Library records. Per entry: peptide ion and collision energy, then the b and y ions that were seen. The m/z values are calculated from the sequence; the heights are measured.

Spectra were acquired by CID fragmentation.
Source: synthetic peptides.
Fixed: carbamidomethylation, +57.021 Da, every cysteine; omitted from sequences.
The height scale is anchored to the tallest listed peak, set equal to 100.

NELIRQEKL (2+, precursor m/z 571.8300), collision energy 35
244.09:56[b2]  259.15:1[y4++]  260.20:21[y2]  313.68:1[b5++]
337.20:1[y5++]  357.18:93[b3]  377.71:1[b6++]  389.24:3[y3]
393.75:3[y6++]  442.24:7[b7++]  450.29:61[y7++]  470.26:12[b4]
506.28:28[b8++]  517.30:5[y4]  626.36:22[b5]  673.40:62[y5]
754.42:19[b6]  786.48:60[y6]  883.46:100[b7]  899.57:48[y7]
1011.56:6[b8]  1028.61:1[y8]

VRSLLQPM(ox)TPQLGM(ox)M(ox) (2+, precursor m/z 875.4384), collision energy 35
256.18:1[b2]  313.09:1[y2]  343.21:1[b3]  370.11:3[y3]
456.29:2[b4]  471.27:1[b8++]  483.19:3[y4]  569.38:15[b5]
570.32:3[b10++]  611.25:1[y5]  634.34:1[b11++]  697.44:100[b6]
708.31:23[y6]  719.40:1[b13++]  792.92:13[b14++]  794.49:2[b7]
809.35:6[y7]  825.90:1[y14++]  941.52:6[b8]  956.39:1[y8]
1042.57:21[b9]  1053.44:86[y9]  1139.62:1[b10]  1181.50:11[y10]
1267.68:6[b11]  1294.58:2[y11]  1380.77:9[b12]  1407.67:1[y12]
1437.79:2[b13]  1494.70:2[y13]  1584.82:1[b14]

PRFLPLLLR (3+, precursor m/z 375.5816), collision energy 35
175.12:12[y1]  201.12:7[b3++]  201.15:7[y3++]  254.16:4[b2]
257.66:15[b4++]  257.69:15[y4++]  288.20:29[y2]  306.19:100[b5++]
306.22:100[y5++]  362.73:39[b6++]  362.76:39[y6++]  401.23:60[b3]
401.29:60[y3]  419.27:22[b7++]  475.81:1[b8++]  514.31:38[b4]
514.34:38[y8++]  514.37:38[y4]  611.37:16[b5]  611.42:16[y5]
724.45:6[b6]  724.51:6[y6]  871.58:1[y7]

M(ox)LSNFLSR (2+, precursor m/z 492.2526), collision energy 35
175.12:3[y1]  261.13:21[b2]  262.15:17[y2]  348.16:5[b3]
362.19:1[y6++]  375.24:15[y3]  462.20:100[b4]  522.30:11[y4]
609.27:6[b5]  636.35:17[y5]  722.35:4[b6]  723.38:53[y6]
809.39:2[b7]  836.46:3[y7]

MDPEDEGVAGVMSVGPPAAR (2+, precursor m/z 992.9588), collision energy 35
317.19:1[y3]  344.13:1[b3]  414.25:2[y4]  473.17:1[b4]
511.30:41[y5]  521.28:1[y11++]  568.32:83[y6]  588.20:3[b5]
667.39:18[y7]  699.36:3[y15++]  717.24:9[b6]  754.42:37[y8]
756.88:2[y16++]  774.26:4[b7]  821.40:1[y17++]  869.93:100[y18++]
873.33:41[b8]  885.46:51[y9]  927.44:4[y19++]  944.37:32[b9]
984.53:17[y10]  1001.39:4[b10]  1041.55:51[y11]  1100.46:34[b11]
1112.59:60[y12]  1211.66:5[y13]  1231.50:21[b12]  1268.68:19[y14]
1318.53:9[b13]  1397.72:7[y15]  1417.60:32[b14]  1474.62:25[b15]
1512.75:4[y16]  1571.67:1[b16]  1641.79:1[y17]  1668.72:1[b17]
1738.84:1[y18]  1739.76:3[b18]  1810.80:3[b19]

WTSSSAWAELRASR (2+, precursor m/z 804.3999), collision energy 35
262.15:7[y2]  288.13:12[b2]  333.19:21[y3]  375.17:9[b3]
462.20:4[b4]  489.29:11[y4]  530.29:11[y9++]  549.23:24[b5]
573.80:29[y10++]  602.37:100[y5]  617.32:22[y11++]  620.27:15[b6]
638.31:18[b11++]  660.84:53[y12++]  711.36:46[y13++]  717.34:18[b13++]
731.42:42[y6]  806.35:1[b7]  877.38:10[b8]  988.53:36[y8]
1006.43:15[b9]  1059.57:14[y9]  1119.51:15[b10]  1146.60:15[y10]
1233.63:9[y11]  1275.61:18[b11]  1320.67:10[y12]  1346.65:11[b12]
1421.71:1[y13]  1433.68:33[b13]

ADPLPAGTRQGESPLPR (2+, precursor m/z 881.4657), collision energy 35
272.17:1[y2]  284.12:1[b3]  385.26:1[y3]  397.21:1[b4]
442.24:1[y8++]  482.31:1[y4]  494.26:1[b5]  504.27:1[b10++]
565.30:1[b6]  569.34:3[y5]  597.30:1[b12++]  599.32:1[y11++]
622.32:1[b7]  683.37:1[y13++]  689.34:1[b14++]  698.38:1[y6]
723.37:1[b8]  739.91:1[y14++]  755.40:1[y7]  788.43:100[y15++]
794.41:1[b16++]  883.46:1[y8]  1007.53:2[b10]  1039.56:1[y9]
1064.55:1[b11]  1140.61:1[y10]  1193.59:1[b12]  1197.63:1[y11]
1268.67:1[y12]  1280.62:1[b13]  1365.72:1[y13]  1377.68:1[b14]
1478.81:1[y14]  1490.76:1[b15]  1575.86:1[y15]  1587.81:1[b16]

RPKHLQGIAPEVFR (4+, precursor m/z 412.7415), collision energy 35
128.09:1[b3+++]  161.60:1[y2++]  175.12:2[y1]  191.63:1[b3++]
211.13:6[y3++]  211.47:6[b5+++]  254.16:1[b6+++]  254.16:1[b2]
260.16:1[b4++]  273.16:1[b7+++]  275.65:1[y4++]  310.86:2[b8+++]
316.70:1[b5++]  322.19:22[y2]  324.18:51[y5++]  334.54:10[b9+++]
359.70:2[y6++]  366.89:16[b10+++]  380.73:2[b6++]  382.26:1[b3]
421.26:30[y3]  442.93:9[b12+++]  444.75:1[y8++]  465.79:14[b8++]
501.30:100[b9++]  519.32:1[b4]  550.30:8[y4]  565.32:1[y10++]
614.35:45[b11++]  632.40:1[b5]  647.35:4[y5]  663.89:1[b12++]
718.39:1[y6]  737.42:1[b13++]  746.43:1[y13++]  817.48:1[b7]
831.47:1[y7]  1001.60:1[b9]

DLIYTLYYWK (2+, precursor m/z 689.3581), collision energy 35
229.12:20[b2]  333.19:9[y2]  342.20:34[b3]  437.23:1[y6++]
496.26:29[y3]  505.27:12[b4]  518.76:2[y7++]  575.30:18[y8++]
606.31:10[b5]  631.84:2[y9++]  659.32:48[y4]  719.40:16[b6]
772.40:19[y5]  873.45:39[y6]  882.46:17[b7]  1036.51:100[y7]
1045.52:6[b8]  1149.60:25[y8]  1231.60:7[b9]  1262.68:1[y9]

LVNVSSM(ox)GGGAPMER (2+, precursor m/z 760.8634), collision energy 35
213.16:1[b2]  304.16:3[y2]  327.20:10[b3]  359.17:1[y7++]
387.68:1[y8++]  426.27:9[b4]  435.20:2[y3]  461.20:1[y9++]
504.72:1[y10++]  513.30:5[b5]  532.25:100[y4]  548.23:4[y11++]
597.77:2[y12++]  600.34:2[b6]  603.29:12[y5]  654.79:32[y13++]
660.31:13[y6]  704.32:2[y14++]  717.33:10[y7]  747.37:8[b7]
774.36:27[y8]  804.39:4[b8]  861.41:6[b9]  918.43:7[b10]
921.39:11[y9]  989.47:58[b11]  1008.42:27[y10]  1086.52:1[b12]
1095.46:57[y11]  1194.52:9[y12]  1217.57:4[b13]  1308.57:6[y13]
1346.61:5[b14]

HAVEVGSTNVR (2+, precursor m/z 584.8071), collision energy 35
175.12:2[y1]  209.10:37[b2]  274.19:2[y2]  297.16:1[b6++]
308.17:12[b3]  317.17:2[y6++]  366.70:2[y7++]  388.23:4[y3]
431.22:3[y8++]  437.21:13[b4]  448.22:2[b9++]  489.28:4[y4]
497.75:3[b10++]  516.28:4[y10++]  536.28:29[b5]  576.31:100[y5]
593.30:3[b6]  633.33:41[y6]  680.34:5[b7]  732.40:25[y7]
781.38:2[b8]  861.44:40[y8]  895.43:1[b9]  960.51:56[y9]
994.50:7[b10]  1031.55:12[y10]

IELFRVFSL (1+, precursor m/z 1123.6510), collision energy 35
356.22:4[b3]  366.20:1[y3]  503.29:3[b4]  621.37:5[y5]
659.39:28[b5]  758.46:6[b6]  768.44:13[y6]  881.52:100[y7]
905.52:8[b7]  992.56:15[b8]  1010.57:100[y8]

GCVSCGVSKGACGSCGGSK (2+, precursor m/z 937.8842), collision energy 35
291.17:1[y3]  317.13:4[b3]  348.19:6[y4]  404.16:6[b4]
442.17:1[y9++]  468.21:1[b9++]  508.22:11[y5]  532.24:2[b11++]
564.19:4[b5]  578.25:3[y12++]  595.25:8[y6]  612.25:3[b12++]
621.21:4[b6]  652.27:23[y7]  656.29:3[y14++]  684.28:3[b14++]
720.28:12[b7]  736.31:19[y15++]  764.29:1[b15++]  779.82:50[y16++]
792.80:3[b16++]  807.31:7[b8]  812.30:38[y8]  821.32:2[b17++]
829.36:27[y17++]  864.83:4[b18++]  883.34:39[y9]  909.37:8[y18++]
940.36:10[y10]  992.43:9[b10]  1063.47:17[b11]  1068.46:31[y11]
1155.49:100[y12]  1223.50:12[b12]  1254.56:10[y13]  1280.52:3[b13]
1311.58:33[y14]  1367.55:8[b14]  1471.61:13[y15]  1527.58:4[b15]
1558.64:18[y16]  1584.60:3[b16]  1641.62:4[b17]  1657.71:3[y17]
1728.66:3[b18]

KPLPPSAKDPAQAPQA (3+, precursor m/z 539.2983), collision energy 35
170.12:1[b3++]  218.11:1[y2]  226.15:13[b2]  267.18:1[b5++]
310.69:1[b6++]  315.17:26[y3]  339.24:2[b3]  346.21:1[b7++]
386.20:12[y4]  410.26:4[b8++]  436.29:1[b4]  463.24:1[y9++]
467.77:6[b9++]  514.26:1[y5]  516.30:2[b10++]  533.34:1[b5]
551.82:4[b11++]  585.30:1[y6]  615.85:31[b12++]  620.38:1[b6]
639.33:1[y13++]  651.36:100[b13++]  682.35:2[y7]  691.41:2[b7]
699.89:8[b14++]  744.40:2[y15++]  763.92:65[b15++]  797.38:3[y8]
819.51:1[b8]  925.47:1[y9]  934.54:1[b9]  996.51:1[y10]
1031.59:1[b10]  1083.54:1[y11]  1102.63:1[b11]  1180.60:1[y12]
1230.68:1[b12]  1301.72:1[b13]